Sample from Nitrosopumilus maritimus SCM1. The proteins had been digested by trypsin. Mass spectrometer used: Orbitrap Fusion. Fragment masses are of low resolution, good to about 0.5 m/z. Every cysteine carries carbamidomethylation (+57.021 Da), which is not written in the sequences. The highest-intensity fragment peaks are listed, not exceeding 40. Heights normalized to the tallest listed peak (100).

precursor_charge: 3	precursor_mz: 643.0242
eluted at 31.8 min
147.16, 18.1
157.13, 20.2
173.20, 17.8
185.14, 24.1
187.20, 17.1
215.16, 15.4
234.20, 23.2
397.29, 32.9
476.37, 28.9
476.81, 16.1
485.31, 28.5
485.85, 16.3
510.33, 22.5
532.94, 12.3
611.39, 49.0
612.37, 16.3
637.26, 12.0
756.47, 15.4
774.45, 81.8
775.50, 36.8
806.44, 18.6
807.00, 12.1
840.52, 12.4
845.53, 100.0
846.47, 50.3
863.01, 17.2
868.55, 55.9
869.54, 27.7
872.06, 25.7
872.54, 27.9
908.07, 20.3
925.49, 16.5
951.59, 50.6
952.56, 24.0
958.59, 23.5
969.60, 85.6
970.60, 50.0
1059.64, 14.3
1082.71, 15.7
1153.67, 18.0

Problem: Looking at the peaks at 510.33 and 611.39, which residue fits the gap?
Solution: The spacing comes out at 101.06. That corresponds to threonine (T), residue mass 101.05.

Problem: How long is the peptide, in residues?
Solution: It has 17 residues.

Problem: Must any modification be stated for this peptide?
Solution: No reportable modification.

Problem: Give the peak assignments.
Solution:
y1	147.16
a2	157.13
b2	185.14
y2	234.20
y3	397.29
b9-H2O++	476.37
b9++	485.31
y4	510.33
b10-H2O++	532.94
y5	611.39
y5 iso1	612.37
parent-H2O+++	637.26
y6-H2O	756.47
y6	774.45
y6 iso1	775.50
y14-H2O++	806.44
y7	845.53
y7 iso1	846.47
y15-H2O++	863.01
b8	868.55
b8 iso1	869.54
y15++	872.06
b9-H2O	951.59
b9-H2O iso1	952.56
y8	958.59
b9	969.60
b9 iso1	970.60
y9	1059.64
b10	1082.71
b11	1153.67

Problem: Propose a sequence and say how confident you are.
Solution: LALRPTSETLAYTLYSK
Chance of being right: 99%

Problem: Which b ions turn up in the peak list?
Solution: b2, b8, b9, b10 and b11.

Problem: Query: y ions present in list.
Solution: y1, y2, y3, y4, y5, y6, y7, y8, y9 and y15.

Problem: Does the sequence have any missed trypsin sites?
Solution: No missed cleavages.

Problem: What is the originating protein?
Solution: Proline--tRNA ligase (proS, A9A3C5), residues 108 to 124.